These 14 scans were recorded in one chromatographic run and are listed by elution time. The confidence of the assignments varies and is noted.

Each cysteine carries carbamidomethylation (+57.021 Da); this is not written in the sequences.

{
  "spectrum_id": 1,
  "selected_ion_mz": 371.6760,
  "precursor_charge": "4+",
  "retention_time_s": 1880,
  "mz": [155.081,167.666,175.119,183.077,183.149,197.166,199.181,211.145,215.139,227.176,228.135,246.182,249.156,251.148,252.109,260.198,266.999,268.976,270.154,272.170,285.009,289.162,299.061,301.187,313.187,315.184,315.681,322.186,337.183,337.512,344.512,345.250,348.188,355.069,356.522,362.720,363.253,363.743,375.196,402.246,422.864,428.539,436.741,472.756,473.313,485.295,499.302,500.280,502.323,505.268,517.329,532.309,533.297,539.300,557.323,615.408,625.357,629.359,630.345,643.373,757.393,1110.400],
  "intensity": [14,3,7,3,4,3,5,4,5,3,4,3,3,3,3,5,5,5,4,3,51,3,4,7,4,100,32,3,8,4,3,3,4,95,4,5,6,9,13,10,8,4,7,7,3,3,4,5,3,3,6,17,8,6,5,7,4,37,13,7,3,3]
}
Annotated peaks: [(375.196, "y10^3"), (402.246, "y3"), (337.183, "y8^3"), (436.741, "y7^2"), (175.119, "y1"), (539.300, "y4"), (428.539, "y11^3"), (270.154, "y4^2"), (183.077, "b2-H2O"), (505.268, "y8^2"), (289.162, "y2")]
Proposed peptide: EACGGHGYLHINR
Confidence: fairly high
Other possibilities: none
Precursor error: -2.5 ppm; Bond coverage: 8 of 12; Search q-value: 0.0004; Order not shown by the fragments: E1-A2, G7-L9

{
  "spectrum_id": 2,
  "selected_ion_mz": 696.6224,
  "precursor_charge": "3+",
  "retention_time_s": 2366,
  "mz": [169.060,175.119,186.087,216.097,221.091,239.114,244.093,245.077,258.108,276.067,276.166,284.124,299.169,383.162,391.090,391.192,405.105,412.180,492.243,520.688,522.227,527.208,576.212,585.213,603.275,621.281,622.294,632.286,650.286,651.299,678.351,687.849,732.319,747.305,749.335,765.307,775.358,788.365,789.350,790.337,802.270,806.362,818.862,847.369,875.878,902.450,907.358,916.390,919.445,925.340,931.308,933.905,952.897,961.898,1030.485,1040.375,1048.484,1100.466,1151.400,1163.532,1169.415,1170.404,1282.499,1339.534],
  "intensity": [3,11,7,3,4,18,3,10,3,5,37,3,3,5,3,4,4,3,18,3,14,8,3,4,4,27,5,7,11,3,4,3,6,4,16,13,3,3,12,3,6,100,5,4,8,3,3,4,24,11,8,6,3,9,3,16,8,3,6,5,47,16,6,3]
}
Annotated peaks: [(806.362, "y7"), (1169.415, "b10"), (276.166, "y2"), (621.281, "y5"), (919.445, "y8"), (239.114, "b2"), (492.243, "y4"), (749.335, "y6"), (1040.375, "b9"), (522.227, "b5"), (765.307, "b7"), (925.340, "b8"), (650.286, "b6"), (175.119, "y1"), (245.077, "int. DE"), (527.208, "int. PGEQD"), (1048.484, "y9"), (632.286, "b6-H2O"), (186.087, "int. GQ"), (1151.400, "b10-H2O"), (1282.499, "b11"), (732.319, "y6-NH3"), (1163.532, "y10"), (383.162, "b7^2"), (276.067, "int. DC"), (622.294, "a6"), (405.105, "int. CDE"), (391.192, "y3"), (603.275, "y5-H2O"), (747.305, "b7-H2O"), (585.213, "b10^2"), (520.688, "b9^2"), (788.365, "y7-H2O"), (216.097, "int. QD-CO"), (1030.485, "y9-H2O"), (258.108, "int. EQ"), (1339.534, "b12"), (299.169, "int. LGQ"), (391.090, "int. DCD"), (576.212, "b10-H2O^2"), (412.180, "int. PGEQ"), (284.124, "int. PGE"), (244.093, "int. QD")]
Proposed peptide: HTPGEQDCDELGQETDTR
Confidence: high
Other possibilities: none
Precursor error: -2.1 ppm; Bond coverage: 14 of 17; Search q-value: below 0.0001; Order not shown by the fragments: H1-T2, P3-E5

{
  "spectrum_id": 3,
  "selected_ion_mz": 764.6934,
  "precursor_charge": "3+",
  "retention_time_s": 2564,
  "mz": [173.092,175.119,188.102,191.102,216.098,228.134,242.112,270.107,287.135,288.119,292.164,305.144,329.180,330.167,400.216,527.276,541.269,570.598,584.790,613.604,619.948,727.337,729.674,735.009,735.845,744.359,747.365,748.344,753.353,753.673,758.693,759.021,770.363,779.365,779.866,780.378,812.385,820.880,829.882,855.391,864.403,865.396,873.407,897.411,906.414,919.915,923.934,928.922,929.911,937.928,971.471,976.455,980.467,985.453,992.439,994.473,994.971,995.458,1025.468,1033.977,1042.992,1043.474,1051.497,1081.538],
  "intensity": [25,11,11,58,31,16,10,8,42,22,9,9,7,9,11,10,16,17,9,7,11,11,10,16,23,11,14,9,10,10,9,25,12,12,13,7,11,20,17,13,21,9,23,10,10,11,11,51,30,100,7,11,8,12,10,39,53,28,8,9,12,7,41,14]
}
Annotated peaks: [(937.928, "b17^2"), (191.102, "y2"), (994.971, "b18^2 isotope"), (928.922, "b17-H2O^2"), (287.135, "y3-H2O"), (1051.497, "b19^2"), (994.473, "b18^2"), (216.098, "int. SQ"), (173.092, "y2-H2O"), (759.021, "precursor-NH3^3"), (873.407, "b16^2"), (735.845, "b13^2"), (288.119, "y3-NH3"), (864.403, "b16-H2O^2"), (820.880, "b15-H2O^2"), (829.882, "b15^2"), (541.269, "b9^2"), (228.134, "int. LN"), (1081.538, "b9"), (779.866, "b14^2 isotope"), (985.453, "b18-H2O^2"), (770.363, "b14-H2O^2"), (779.365, "b14^2"), (1042.992, "b19-NH3^2"), (727.337, "b6-NH3"), (188.102, "int. SQ-CO"), (400.216, "y4-H2O"), (744.359, "b6"), (992.439, "y19-NH3^2"), (330.167, "int. SEL"), (584.790, "b10^2"), (292.164, "b2"), (758.693, "precursor-H2O^3"), (305.144, "y3"), (329.180, "int. LNT")]
Proposed peptide: YKDSLHSHLSSSQSTSELNTA
Confidence: high
Other possibilities: none
Precursor error: -3.6 ppm; Bond coverage: 11 of 20; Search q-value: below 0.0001; Order not shown by the fragments: Y1-K2, D3-H6, S7-L9, S11-Q13, T20-A21

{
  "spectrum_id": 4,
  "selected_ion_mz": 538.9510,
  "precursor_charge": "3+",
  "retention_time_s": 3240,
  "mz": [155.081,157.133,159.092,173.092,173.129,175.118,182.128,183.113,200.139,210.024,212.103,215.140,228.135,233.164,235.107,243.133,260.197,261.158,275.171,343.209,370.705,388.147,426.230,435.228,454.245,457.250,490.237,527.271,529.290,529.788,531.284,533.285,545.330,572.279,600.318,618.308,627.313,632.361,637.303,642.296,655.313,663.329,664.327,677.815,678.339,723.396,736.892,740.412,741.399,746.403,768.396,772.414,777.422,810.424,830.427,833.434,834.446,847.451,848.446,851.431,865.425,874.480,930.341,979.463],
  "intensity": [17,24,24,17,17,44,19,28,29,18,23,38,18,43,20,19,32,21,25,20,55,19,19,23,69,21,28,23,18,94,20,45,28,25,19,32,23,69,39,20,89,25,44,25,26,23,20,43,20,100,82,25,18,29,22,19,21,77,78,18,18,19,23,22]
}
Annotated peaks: [(746.403, "y7"), (655.313, "b7"), (768.396, "b8"), (847.451, "y8"), (632.361, "y6"), (533.285, "precursor-NH3^3"), (637.303, "b7-H2O"), (260.197, "y2"), (545.330, "y5"), (678.339, "b14^2"), (772.414, "y15^2"), (435.228, "b9^2"), (830.427, "y8-NH3"), (736.892, "y14^2"), (426.230, "b9-H2O^2"), (388.147, "int. NSAD"), (851.431, "b9-H2O")]
Proposed peptide: AADRGPSLTNSADVLK
Confidence: high
Other possibilities: none
Precursor error: -3.8 ppm; Bond coverage: 8 of 15; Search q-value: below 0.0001; Order not shown by the fragments: D3-S7, A12-V14, L15-K16

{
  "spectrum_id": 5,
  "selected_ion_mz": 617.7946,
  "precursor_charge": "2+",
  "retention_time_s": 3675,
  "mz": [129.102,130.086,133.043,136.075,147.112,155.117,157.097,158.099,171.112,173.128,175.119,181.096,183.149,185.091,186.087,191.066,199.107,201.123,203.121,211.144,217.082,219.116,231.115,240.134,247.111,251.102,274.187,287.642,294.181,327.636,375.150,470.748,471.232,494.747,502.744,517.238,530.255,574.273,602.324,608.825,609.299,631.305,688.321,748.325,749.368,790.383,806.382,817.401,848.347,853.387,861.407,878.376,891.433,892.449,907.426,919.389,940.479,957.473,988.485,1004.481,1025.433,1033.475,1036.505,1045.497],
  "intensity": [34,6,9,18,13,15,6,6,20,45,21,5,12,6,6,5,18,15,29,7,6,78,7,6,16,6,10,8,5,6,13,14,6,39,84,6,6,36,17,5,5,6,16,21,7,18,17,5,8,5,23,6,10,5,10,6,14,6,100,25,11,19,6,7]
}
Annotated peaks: [(502.744, "y10^2"), (203.121, "a2"), (1004.481, "y10"), (175.119, "y1"), (602.324, "y6"), (806.382, "y8"), (470.748, "y10-CH4SO^2"), (940.479, "y10-CH4SO"), (907.426, "y9"), (231.115, "b2"), (186.087, "int. GAG")]
Proposed peptide: MVPTGM[+15.9949]GAGLER
Confidence: medium
Other possibilities: M[+15.9949]VPTGMGAGLER [very low]
Probable co-eluting peptide: SPYTVTVGQACNPAACR [z=3] - b2 185.091, y5 574.273, y6 688.321, y7 848.347, y8 919.389

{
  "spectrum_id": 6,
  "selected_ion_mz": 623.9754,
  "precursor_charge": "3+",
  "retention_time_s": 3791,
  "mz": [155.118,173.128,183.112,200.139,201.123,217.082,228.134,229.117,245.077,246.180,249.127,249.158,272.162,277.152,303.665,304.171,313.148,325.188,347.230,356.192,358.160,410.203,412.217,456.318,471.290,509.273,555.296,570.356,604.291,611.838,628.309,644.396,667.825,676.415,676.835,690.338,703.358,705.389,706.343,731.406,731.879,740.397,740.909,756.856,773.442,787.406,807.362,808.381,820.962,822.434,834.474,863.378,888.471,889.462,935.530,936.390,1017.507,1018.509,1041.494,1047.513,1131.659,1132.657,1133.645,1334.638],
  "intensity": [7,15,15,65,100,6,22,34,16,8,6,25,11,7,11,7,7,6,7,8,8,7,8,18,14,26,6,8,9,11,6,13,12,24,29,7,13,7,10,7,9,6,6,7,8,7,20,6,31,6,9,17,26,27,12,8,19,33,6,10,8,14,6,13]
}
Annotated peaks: [(249.158, "a2"), (807.362, "y7"), (1334.638, "y12"), (667.825, "y12^2"), (731.879, "y13^2"), (277.152, "b2"), (347.230, "y3")]
Proposed peptide: LYMKPTSLETEDDSIK
Confidence: fairly high
Other possibilities: none
Precursor error: -1.8 ppm; Bond coverage: 5 of 15; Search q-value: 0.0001; Order not shown by the fragments: L1-Y2, P5-E9, T10-D13, S14-K16
Probable co-eluting peptide: NLPPSGAVPVTGTPPHVVK [z=3] - b2 228.134, y2 246.180, b3 325.188, b5 509.273, y6 676.415, y9 935.530, y11 1131.659

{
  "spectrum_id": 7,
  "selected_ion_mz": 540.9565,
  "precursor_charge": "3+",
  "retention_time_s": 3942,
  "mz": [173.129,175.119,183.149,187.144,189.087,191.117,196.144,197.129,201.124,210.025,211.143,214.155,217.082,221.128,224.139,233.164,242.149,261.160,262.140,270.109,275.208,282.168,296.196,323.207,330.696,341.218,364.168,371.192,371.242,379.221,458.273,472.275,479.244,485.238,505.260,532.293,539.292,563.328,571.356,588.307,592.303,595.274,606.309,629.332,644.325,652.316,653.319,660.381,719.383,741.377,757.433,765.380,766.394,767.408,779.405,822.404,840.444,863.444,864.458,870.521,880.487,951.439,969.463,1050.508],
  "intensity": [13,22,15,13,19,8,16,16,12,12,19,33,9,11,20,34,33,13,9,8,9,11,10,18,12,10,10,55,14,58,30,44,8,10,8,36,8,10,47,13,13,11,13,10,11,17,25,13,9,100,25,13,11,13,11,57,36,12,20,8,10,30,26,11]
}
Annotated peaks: [(571.356, "y5"), (458.273, "y4"), (951.439, "b9"), (175.119, "y1"), (371.242, "y3"), (765.380, "b7"), (1050.508, "b10"), (221.128, "y4-NH3^2")]
Proposed peptide: KGYLSTDEGVLSPVR
Confidence: fairly high
Other possibilities: none
Precursor error: -2.6 ppm; Bond coverage: 6 of 14; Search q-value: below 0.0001; Order not shown by the fragments: K1-D7, E8-G9, P13-V14

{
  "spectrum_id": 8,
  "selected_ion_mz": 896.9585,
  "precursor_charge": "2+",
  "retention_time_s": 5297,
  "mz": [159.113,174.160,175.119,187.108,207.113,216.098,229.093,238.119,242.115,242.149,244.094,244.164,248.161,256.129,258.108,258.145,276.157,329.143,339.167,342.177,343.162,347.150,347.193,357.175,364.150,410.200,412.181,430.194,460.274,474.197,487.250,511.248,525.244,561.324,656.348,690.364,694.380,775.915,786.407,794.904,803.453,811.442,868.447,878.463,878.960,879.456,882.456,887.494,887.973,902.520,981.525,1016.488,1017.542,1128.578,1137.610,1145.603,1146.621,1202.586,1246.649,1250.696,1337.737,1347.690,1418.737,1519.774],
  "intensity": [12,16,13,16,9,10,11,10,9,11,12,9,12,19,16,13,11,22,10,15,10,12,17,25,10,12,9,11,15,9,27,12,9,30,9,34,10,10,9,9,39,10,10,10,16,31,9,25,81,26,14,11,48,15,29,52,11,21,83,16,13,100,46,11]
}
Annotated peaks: [(1347.690, "y12"), (1246.649, "y11"), (1145.603, "y10"), (1017.542, "y9"), (1418.737, "y13"), (803.453, "y7"), (690.364, "y6"), (561.324, "y5"), (902.520, "y8"), (357.175, "b4-H2O"), (256.129, "b3-H2O"), (347.193, "y3"), (187.108, "b2"), (460.274, "y4"), (1128.578, "y10-NH3"), (258.145, "y2-H2O"), (159.113, "a2"), (244.094, "int. QD"), (276.157, "y2"), (1519.774, "y14"), (216.098, "int. QD-CO"), (343.162, "int. QDV"), (794.904, "y15-H2O^2")]
Proposed peptide: VSSTATTQDVIETLAEK
Confidence: high
Other possibilities: none
Precursor error: -4.3 ppm; Bond coverage: 14 of 16; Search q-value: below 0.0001; Order not shown by the fragments: V1-S2, E16-K17

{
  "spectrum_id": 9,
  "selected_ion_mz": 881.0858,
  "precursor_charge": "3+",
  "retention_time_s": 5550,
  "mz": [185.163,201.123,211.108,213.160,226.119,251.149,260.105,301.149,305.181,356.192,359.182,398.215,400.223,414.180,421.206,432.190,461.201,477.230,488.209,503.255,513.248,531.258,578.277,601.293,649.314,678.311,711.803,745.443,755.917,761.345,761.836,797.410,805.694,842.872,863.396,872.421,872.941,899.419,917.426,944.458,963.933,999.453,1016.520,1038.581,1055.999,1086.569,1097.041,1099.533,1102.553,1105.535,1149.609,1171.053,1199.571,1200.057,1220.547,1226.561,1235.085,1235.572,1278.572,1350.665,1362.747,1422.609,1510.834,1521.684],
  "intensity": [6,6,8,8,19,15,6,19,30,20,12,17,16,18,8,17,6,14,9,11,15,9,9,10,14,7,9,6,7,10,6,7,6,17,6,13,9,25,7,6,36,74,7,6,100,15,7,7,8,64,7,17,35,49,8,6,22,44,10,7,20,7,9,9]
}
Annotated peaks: [(1055.999, "y20^2"), (999.453, "y19^2"), (1105.535, "y21^2"), (963.933, "y18^2"), (1199.571, "y23^2"), (305.181, "y3"), (899.419, "y17^2"), (1235.085, "y24^2"), (301.149, "b4"), (226.119, "b3-H2O"), (414.180, "b5-H2O"), (842.872, "y16^2"), (432.190, "b5"), (1171.053, "y22^2"), (513.248, "b6-H2O"), (477.230, "y5"), (649.314, "y7"), (761.345, "y15^2"), (531.258, "b6"), (488.209, "int. SDRE"), (1521.684, "y15"), (578.277, "y6"), (711.803, "y14^2"), (1220.547, "y12"), (1102.553, "b11-H2O"), (213.160, "int. VL"), (1422.609, "y14"), (185.163, "int. VL-CO"), (260.105, "int. AGM"), (1226.561, "y24-NH3^2")]
Proposed peptide: ATAGMVLAELYVSDREGNDATGDGTK
Confidence: high
Other possibilities: none
Precursor error: +0.7 ppm; Bond coverage: 16 of 25; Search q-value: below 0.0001; Order not shown by the fragments: A1-T2, S13-D14, R15-D19, G22-D23, G24-K26

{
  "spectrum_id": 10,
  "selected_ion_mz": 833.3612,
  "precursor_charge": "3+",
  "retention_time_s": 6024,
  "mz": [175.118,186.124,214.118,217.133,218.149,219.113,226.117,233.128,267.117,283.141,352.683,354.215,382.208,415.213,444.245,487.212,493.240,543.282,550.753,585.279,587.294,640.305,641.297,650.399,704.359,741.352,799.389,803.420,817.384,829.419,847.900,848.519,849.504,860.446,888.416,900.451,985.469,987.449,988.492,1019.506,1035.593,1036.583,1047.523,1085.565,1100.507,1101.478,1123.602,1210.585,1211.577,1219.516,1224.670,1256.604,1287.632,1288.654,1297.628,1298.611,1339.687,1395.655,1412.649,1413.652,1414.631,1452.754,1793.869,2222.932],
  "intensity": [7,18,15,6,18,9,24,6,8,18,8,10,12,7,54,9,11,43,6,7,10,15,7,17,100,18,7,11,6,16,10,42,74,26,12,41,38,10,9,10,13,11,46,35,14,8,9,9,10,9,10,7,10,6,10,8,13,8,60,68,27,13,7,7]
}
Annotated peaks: [(985.469, "y9"), (283.141, "y5-H2O^2"), (741.352, "y7"), (640.305, "y6"), (1100.507, "y10"), (888.416, "y8"), (493.240, "y9^2"), (267.117, "a2"), (175.118, "y1"), (1256.604, "y12"), (550.753, "y10^2")]
Proposed peptide: YMPGSAGMGTSMAGVDPFTGSSAYR
Confidence: fairly high
Other possibilities: none
Precursor error: -3.8 ppm; Bond coverage: 7 of 24; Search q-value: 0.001; Order not shown by the fragments: Y1-A13, G14-V15, G20-Y24
Probable co-eluting peptide: RGPFELEAFYSDPQGVPYPEAK [z=3] - y2 218.149, y4 444.245, b5 587.294, y6 704.359, b7 829.419, y8 860.446, b8 900.451, b9 1047.523, y10 1085.565, b10 1210.585, b11 1297.628, b12 1412.649

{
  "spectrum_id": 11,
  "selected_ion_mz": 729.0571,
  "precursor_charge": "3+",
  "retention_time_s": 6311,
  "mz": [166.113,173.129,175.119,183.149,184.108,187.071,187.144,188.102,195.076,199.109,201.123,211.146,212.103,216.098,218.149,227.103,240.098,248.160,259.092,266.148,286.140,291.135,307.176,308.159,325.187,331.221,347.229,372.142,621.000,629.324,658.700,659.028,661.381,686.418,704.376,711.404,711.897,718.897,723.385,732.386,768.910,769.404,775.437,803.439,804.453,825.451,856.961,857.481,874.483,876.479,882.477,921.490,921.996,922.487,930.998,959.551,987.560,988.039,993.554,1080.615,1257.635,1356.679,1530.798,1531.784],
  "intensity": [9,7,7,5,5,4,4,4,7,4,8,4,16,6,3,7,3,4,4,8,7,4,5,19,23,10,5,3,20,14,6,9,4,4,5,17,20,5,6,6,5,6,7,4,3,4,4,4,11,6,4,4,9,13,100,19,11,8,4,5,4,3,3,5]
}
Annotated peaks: [(930.998, "y15^2"), (325.187, "b3"), (621.000, "y15^3"), (308.159, "b3-NH3"), (711.404, "y11^2"), (212.103, "b2"), (922.487, "y15-NH3^2"), (331.221, "y2"), (166.113, "y2^2"), (921.996, "y15-H2O^2"), (175.119, "y1"), (195.076, "b2-NH3"), (658.700, "y16^3"), (723.385, "precursor-NH3^3"), (307.176, "b3-H2O"), (768.910, "y12^2"), (183.149, "int. PL-CO"), (184.108, "a2"), (825.451, "y13^2"), (882.477, "y14^2"), (211.146, "int. PL")]
Proposed peptide: NPLPNIDHELQELLIDRR
Confidence: fairly high
Other possibilities: none
Precursor error: -7.2 ppm; Bond coverage: 8 of 17; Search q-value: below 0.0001; Order not shown by the fragments: N1-P2, H8-D16

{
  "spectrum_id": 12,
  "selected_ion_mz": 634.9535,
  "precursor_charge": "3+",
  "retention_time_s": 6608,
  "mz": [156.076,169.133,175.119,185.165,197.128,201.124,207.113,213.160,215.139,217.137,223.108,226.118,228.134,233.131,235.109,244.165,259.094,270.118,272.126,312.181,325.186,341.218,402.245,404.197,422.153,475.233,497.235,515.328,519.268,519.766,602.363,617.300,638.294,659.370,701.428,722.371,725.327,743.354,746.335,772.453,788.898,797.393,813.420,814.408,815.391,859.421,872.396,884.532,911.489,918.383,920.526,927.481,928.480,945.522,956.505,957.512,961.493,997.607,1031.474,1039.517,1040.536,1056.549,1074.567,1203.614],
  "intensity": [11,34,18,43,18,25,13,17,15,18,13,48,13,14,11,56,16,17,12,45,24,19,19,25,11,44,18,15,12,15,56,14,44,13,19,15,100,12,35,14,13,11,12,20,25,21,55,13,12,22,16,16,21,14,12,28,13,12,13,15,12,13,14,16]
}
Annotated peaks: [(725.327, "y6"), (244.165, "y2"), (872.396, "y7"), (638.294, "y5"), (475.233, "y4"), (746.335, "int. PQVYEE"), (404.197, "y3"), (325.186, "int. PQV"), (918.383, "b8"), (497.235, "b5"), (1031.474, "b9"), (422.153, "int. YEE")]
Proposed peptide: GDPQVYEELFSYACPK
Confidence: high
Other possibilities: none
Precursor error: -6.2 ppm; Bond coverage: 8 of 15; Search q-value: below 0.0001; Order not shown by the fragments: G1-V5, Y6-E8, P15-K16

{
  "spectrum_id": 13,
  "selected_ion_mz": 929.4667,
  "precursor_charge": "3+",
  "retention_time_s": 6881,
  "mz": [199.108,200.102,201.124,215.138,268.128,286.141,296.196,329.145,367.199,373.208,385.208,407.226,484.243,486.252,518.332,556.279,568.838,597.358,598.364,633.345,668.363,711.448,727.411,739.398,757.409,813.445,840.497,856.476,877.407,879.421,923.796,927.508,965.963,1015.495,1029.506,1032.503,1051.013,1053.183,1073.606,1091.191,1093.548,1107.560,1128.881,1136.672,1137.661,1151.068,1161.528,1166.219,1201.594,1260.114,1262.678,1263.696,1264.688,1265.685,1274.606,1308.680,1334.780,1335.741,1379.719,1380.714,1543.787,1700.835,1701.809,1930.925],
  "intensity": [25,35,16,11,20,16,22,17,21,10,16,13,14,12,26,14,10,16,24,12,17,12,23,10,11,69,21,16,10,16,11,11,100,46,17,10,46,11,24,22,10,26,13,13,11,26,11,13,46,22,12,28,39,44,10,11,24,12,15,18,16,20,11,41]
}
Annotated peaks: [(965.963, "y16^2"), (1015.495, "y17^2"), (1201.594, "y21^2"), (1051.013, "y18^2"), (1930.925, "y16"), (1107.560, "y19^2"), (1151.068, "y20^2"), (199.108, "b2"), (367.199, "b4-H2O"), (268.128, "b3-H2O"), (668.363, "b7-H2O"), (856.476, "b9"), (385.208, "b4"), (286.141, "b3"), (486.252, "b5"), (923.796, "precursor-NH3^3"), (1161.528, "y9"), (757.409, "b8"), (1274.606, "y10"), (1032.503, "y8"), (373.208, "int. TSLA"), (739.398, "b8-H2O")]
Proposed peptide: TPSVTSLAVPTTVEELEDEVEREQK
Confidence: fairly high
Other possibilities: none
Precursor error: -3.1 ppm; Bond coverage: 11 of 24; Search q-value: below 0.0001; Order not shown by the fragments: T1-P2, P10-E15, D18-K25

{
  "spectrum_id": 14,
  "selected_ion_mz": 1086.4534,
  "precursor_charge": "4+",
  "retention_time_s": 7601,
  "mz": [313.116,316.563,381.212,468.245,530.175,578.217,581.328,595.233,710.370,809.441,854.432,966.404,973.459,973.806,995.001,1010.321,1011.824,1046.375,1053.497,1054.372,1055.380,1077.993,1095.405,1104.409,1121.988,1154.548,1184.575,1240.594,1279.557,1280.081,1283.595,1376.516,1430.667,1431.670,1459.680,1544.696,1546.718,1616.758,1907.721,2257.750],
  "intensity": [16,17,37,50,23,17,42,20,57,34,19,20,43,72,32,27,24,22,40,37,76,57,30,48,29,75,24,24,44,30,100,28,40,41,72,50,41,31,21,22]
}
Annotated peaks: [(1283.595, "y11"), (1154.548, "y10"), (710.370, "y6"), (468.245, "y4"), (1544.696, "y13"), (581.328, "y5"), (1431.670, "y12 isotope"), (1430.667, "y12"), (1053.497, "y9"), (381.212, "y3"), (1054.372, "b17^2"), (809.441, "y7"), (1095.405, "b18-NH3^2"), (1010.321, "b8")]
Proposed peptide: TCNCETEDYGEKFDENDVITCFANFETDEVELSYAK
Confidence: fairly high
Other possibilities: none
Precursor error: +0.5 ppm; Bond coverage: 12 of 35; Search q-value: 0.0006; Order not shown by the fragments: T1-D8, Y9-D17, V18-A23, D28-E29, Y34-K36

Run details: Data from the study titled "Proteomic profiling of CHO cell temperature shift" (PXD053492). The sample was obtained from Cricetulus griseus. Sample details: strain: CHO-K1 (monoclonal antibody producing); material: cells; medium: SFM-II; treatment: 37 °C (no shift). The peptides come from proteins digested with trypsin. Acquisition: HCD on Orbitrap Eclipse.